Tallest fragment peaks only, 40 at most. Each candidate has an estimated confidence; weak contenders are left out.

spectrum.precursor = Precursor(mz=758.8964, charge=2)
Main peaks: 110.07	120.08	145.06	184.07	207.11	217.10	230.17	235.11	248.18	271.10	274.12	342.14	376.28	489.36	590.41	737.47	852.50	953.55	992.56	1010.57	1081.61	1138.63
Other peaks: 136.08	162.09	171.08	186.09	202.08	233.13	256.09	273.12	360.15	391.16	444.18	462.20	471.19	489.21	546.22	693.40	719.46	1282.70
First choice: FSGSGAGTDFTLK[TMT6plex]
P(correct): 0.99
Elemental formula: C65[13C]4H106N15[15N]O22
Precursor mass error: +0.7 ppm
Backbone bonds with an ion: 10 of 12
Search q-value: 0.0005
Peaks accounted for: imm. F (120.08), int SG (145.06), int GSG-H2O (184.07), int GAG (186.09), int GSG (202.08), a2 (207.11), b2-H2O (217.10), whole tag (230.17), b2 (235.11), int GSGA (273.12), b3-H2O (274.12), y1 (376.28), b6-H2O (489.21), y2 (489.36), y3 (590.41), y4-H2O (719.46), y4 (737.47), y5 (852.50), y6 (953.55), y7-H2O (992.56), y7 (1010.57), y8 (1081.61), y9 (1138.63), y11 (1282.70)

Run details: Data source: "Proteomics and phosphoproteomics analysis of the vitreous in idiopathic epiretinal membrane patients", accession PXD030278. Species sampled: Homo sapiens. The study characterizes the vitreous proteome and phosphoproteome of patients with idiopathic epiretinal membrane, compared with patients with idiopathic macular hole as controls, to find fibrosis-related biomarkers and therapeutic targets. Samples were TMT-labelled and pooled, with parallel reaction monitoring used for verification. The sample: material: vitreous humor. Digestion enzyme: trypsin. Precursors were fragmented using HCD; instrument: Orbitrap Exploris 480.